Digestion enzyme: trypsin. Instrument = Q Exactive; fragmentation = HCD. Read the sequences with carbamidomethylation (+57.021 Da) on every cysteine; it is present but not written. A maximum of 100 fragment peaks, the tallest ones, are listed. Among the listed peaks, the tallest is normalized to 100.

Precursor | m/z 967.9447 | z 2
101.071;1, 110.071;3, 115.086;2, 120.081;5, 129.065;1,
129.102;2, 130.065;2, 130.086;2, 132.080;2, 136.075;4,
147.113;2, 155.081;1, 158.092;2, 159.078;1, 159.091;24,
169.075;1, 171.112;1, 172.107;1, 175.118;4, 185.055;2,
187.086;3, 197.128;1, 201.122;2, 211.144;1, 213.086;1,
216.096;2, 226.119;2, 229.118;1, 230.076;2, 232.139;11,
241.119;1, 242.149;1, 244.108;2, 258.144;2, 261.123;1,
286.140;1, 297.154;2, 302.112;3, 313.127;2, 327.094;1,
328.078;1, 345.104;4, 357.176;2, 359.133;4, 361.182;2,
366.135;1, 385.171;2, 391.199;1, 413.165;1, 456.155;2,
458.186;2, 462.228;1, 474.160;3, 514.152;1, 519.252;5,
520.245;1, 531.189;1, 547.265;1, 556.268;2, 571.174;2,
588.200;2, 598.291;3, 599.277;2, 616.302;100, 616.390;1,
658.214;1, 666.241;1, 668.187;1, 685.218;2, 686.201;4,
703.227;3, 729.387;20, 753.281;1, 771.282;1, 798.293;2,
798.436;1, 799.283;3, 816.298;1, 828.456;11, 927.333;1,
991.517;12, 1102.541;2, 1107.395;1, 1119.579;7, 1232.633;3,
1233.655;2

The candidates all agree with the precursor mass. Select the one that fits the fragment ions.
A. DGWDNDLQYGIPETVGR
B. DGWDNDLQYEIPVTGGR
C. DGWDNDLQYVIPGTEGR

Candidate C. b and y ions matched: 9 for A, 9 for B and 14 for C.

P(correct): 99%
Assignments:
| m/z | ion |
|---|---|
| 101.071 | Q immonium |
| 136.075 | Y immonium |
| 155.081 | int. PG |
| 158.092 | y1-NH3 |
| 159.078 | int. GT |
| 159.091 | W immonium |
| 175.118 | y1 |
| 201.122 | int. DL-CO |
| 211.144 | int. IP |
| 229.118 | int. DL |
| 230.076 | int. DN |
| 232.139 | y2 |
| 242.149 | int. LQ |
| 244.108 | int. GW |
| 302.112 | int. WD |
| 345.104 | int. DND |
| 357.176 | int. DLQ |
| 359.133 | b3 |
| 361.182 | y3 |
| 385.171 | int. PGTE |
| 391.199 | int. QYV |
| 456.155 | b4-H2O |
| 458.186 | int. DNDL |
| 462.228 | y4 |
| 474.160 | b4 |
| 519.252 | y5 |
| 571.174 | b5-NH3 |
| 588.200 | b5 |
| 598.291 | y6-H2O |
| 599.277 | y6-NH3 |
| 616.302 | y6 |
| 685.218 | b6-H2O |
| 686.201 | b6-NH3 |
| 703.227 | b6 |
| 729.387 | y7 |
| 798.293 | b7-H2O |
| 799.283 | b7-NH3 |
| 828.456 | y8 |
| 927.333 | b8-NH3 |
| 991.517 | y9 |
| 1102.541 | y10-NH3 |
| 1119.579 | y10 |